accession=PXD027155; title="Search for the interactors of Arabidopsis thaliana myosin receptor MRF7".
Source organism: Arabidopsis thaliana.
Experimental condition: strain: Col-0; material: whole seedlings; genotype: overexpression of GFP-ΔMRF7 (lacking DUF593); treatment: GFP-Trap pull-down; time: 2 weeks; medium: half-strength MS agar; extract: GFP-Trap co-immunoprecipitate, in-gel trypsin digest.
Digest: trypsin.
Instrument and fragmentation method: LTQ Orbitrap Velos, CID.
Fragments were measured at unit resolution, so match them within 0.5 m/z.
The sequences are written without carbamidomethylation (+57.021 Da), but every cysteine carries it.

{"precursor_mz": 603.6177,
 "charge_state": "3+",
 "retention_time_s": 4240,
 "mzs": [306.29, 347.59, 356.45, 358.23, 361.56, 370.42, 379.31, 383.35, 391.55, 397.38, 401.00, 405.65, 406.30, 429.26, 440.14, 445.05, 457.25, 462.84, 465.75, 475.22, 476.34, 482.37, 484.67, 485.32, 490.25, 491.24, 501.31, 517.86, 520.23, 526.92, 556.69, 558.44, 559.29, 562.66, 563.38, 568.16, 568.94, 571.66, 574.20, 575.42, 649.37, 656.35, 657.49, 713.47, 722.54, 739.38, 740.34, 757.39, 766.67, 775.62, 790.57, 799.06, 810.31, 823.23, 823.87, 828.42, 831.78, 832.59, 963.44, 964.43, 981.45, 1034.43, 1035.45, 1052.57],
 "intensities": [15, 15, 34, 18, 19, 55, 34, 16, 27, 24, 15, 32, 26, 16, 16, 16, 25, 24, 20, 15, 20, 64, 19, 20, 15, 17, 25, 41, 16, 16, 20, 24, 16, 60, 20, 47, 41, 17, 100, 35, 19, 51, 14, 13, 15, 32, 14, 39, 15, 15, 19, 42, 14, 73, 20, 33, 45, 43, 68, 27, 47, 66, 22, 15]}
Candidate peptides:
  GHYLNATAGTCE[Methyl]EMIK	0.40
  GHYLNATAGTCE[Methyl]EMLK	0.40
  GHYLNATAGTCEE[Methyl]MIK	0.05
Precursor neutral mass: 1807.831 Da
What each peak is (first sequence): b3 (358.23), b7^2 (379.31), y7^2 (462.84), y8^2 (491.24), y4 (520.23), y9^2 (526.92), b11^2 (574.20), b6 (656.35), b6 M+1 (657.49), b7-H2O (739.38), b7 (757.39), b14^2 (775.62), b8 (828.42), b15^2 (831.78), y8 (981.45), y9 (1052.57)